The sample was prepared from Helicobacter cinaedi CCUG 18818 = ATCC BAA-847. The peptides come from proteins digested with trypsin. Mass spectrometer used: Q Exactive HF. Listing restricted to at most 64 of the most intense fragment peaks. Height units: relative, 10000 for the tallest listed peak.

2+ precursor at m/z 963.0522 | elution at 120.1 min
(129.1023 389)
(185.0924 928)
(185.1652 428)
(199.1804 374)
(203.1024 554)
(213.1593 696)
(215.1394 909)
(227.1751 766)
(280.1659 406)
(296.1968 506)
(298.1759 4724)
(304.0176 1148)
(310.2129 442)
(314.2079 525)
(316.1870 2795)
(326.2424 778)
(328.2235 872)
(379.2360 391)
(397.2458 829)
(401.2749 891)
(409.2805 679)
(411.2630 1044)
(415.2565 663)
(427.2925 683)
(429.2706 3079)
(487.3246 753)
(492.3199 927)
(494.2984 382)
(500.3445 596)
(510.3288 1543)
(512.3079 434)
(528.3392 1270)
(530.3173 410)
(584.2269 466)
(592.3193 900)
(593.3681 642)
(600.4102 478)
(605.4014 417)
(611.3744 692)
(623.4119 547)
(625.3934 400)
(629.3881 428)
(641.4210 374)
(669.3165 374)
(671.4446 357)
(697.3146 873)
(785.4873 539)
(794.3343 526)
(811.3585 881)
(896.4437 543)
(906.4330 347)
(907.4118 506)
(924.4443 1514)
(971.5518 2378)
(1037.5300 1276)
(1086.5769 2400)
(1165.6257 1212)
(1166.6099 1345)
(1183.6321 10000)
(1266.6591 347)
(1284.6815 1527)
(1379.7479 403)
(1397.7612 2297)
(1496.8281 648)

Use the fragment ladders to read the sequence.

Neutral precursor mass: 1924.090 Da, from m/z 963.0522 at charge 2+.

y series, C-terminal residue first, counted from water plus a proton (19.018):
y ion 487.3246: +468.3068 = a gap, not read here
y ion 600.4102: +113.0856 = L/I
y ion 671.4446: +71.0344 = A
y ion 785.4873: +114.0427 = N
y ion 971.5518: +186.0645 = perhaps W, or A + D, or E + G (order unknown)
y ion 1086.5769: +115.0251 = a mass that would fit D
y ion 1183.6321: +97.0552 = P
y ion 1284.6815: +101.0494 = T
y ion 1397.7612: +113.0797 = L/I
y ion 1496.8281: +99.0669 = V
From the last y ion up to MH+: 428.27 = a gap, not read here

The b ions, taken from the N-terminus, build up from a proton (1.007):
b2 203.1024: +202.0951 = perhaps A + M, or T + T (order unknown)
b3 316.1870: +113.0846 = L/I
b4 429.2706: +113.0836 = L/I
b5 528.3392: +99.0686 = V
b6 641.4210: +113.0818 = L/I

From these steps alone: <202.0951>LLVLTP<115.0251><186.0645>NAL<468.3068>. Read L as L or I.

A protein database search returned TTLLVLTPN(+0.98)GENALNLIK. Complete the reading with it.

202.0951 Da is TT, whose residues add up to 202.095.
115.0251 Da is N(+0.98), whose residues add up to 115.027.
186.0645 Da is GE, whose residues add up to 186.064.
468.3068 Da is NLIK, whose residues add up to 468.306.
Its calculated mass is 1924.088 Da, and the precursor gives 1924.090.

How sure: 0.99
Assignments: 487.3246 [y4] | 600.4102 [y5 +L] | 671.4446 [y6 +A] | 785.4873 [y7 +N] | 971.5518 [y9 +GE] | 1086.5769 [y10 +N(+0.98)] | 1183.6321 [y11 +P] | 592.3193 [y11(2+)] | 1284.6815 [y12 +T] | 1397.7612 [y13 +L] | 1496.8281 [y14 +V] | 203.1024 [b2 +TT] | 316.1870 [b3 +L] | 429.2706 [b4 +L] | 528.3392 [b5 +V] | 641.4210 [b6 +L] | 129.1023 [y1-H2O] | 1165.6257 [y11-H2O] | 1166.6099 [y11-NH3] | 1266.6591 [y12-H2O] | 1379.7479 [y13-H2O] | 185.0924 [b2-H2O] | 298.1759 [b3-H2O] | 411.2630 [b4-H2O] | 510.3288 [b5-H2O] | 623.4119 [b6-H2O] | 401.2749 [a4] | 500.3445 [a5] | 185.1652 [internal LV-CO] | 199.1804 [internal LL-CO] | 213.1593 [internal LV] | 215.1394 [internal TL] | 227.1751 [internal LL] | 296.1968 [internal VLT-H2O] | 310.2129 [internal TLL-H2O] | 314.2079 [internal VLT] | 326.2424 [internal LLV] | 328.2235 [internal TLL] | 427.2925 [internal TLLV] | 584.2269 [internal PN(+0.98)GENA]